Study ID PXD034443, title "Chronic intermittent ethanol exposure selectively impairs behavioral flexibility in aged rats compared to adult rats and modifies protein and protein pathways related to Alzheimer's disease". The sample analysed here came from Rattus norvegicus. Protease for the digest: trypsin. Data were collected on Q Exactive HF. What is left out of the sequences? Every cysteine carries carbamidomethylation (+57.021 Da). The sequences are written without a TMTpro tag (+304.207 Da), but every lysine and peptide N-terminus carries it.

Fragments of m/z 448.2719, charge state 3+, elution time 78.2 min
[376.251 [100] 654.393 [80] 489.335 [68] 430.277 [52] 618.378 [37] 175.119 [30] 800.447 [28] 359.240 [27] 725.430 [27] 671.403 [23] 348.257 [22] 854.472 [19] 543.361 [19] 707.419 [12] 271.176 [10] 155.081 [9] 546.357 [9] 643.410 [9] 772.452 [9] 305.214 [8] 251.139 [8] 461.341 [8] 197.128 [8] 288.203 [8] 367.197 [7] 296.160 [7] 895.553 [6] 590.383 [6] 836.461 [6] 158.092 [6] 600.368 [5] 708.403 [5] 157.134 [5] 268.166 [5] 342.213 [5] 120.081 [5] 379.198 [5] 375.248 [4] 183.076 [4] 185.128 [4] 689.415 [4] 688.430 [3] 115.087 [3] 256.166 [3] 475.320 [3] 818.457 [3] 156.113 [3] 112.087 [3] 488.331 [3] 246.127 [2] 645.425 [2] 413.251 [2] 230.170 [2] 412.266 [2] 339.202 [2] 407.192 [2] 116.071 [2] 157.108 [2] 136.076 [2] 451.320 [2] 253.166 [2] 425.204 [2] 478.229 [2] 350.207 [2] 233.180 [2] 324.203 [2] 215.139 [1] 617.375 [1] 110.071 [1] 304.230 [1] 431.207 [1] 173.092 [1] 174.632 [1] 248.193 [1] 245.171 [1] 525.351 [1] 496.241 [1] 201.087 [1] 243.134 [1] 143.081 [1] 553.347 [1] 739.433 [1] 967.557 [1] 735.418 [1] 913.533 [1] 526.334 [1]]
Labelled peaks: y1 at 175.119, y2 at 288.203, y3 at 359.240, y4 at 430.277, y5 at 543.361, y6 at 654.393, y7 at 725.430, y8 at 854.472, y9 at 967.557, b1 at 376.251, b2 at 489.335, b3 at 618.378, b4 at 689.415, b5 at 800.447, b6 at 913.533, y1-H2O at 157.108, y1-NH3 at 158.092, y2-NH3 at 271.176, y3-NH3 at 342.213, y4-H2O at 412.266, y4-NH3 at 413.251, y5-NH3 at 526.334, y7-H2O at 707.419, y7-NH3 at 708.403, y8-H2O at 836.461, b3-H2O at 600.368, b4-H2O at 671.403, a1 at 348.257, a2 at 461.341, a3 at 590.383, a5 at 772.452, internal-AA-CO at 115.087, internal-AA at 143.081, internal-AE(-18.01)-CO at 155.081, internal-LA-CO at 157.134, internal-EA-CO at 173.092, internal-AE(-18.01) at 183.076, internal-LA at 185.128, internal-EA at 201.087, internal-LE-CO at 215.139, internal-LE at 243.134, internal-LAA at 256.166, internal-AE(-18.01)L at 296.160, internal-AE(-18.01)LA at 367.197, internal-LEAE(-18.01) at 425.204, immonium R-NH3 at 112.087, cleaved tag at 305.214
Interpretation: ALEAE(-18.01)LAALR
Match probability: 0.90
Modified residues: dehydration on E5
Monoisotopic mass: 1341.7941 Da
Intensity explained: 86%
Bonds covered: 9 of 9
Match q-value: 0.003
Species: Rattus norvegicus
Neutral mass: 1341.794 Da
Residues whose order the peaks leave open: none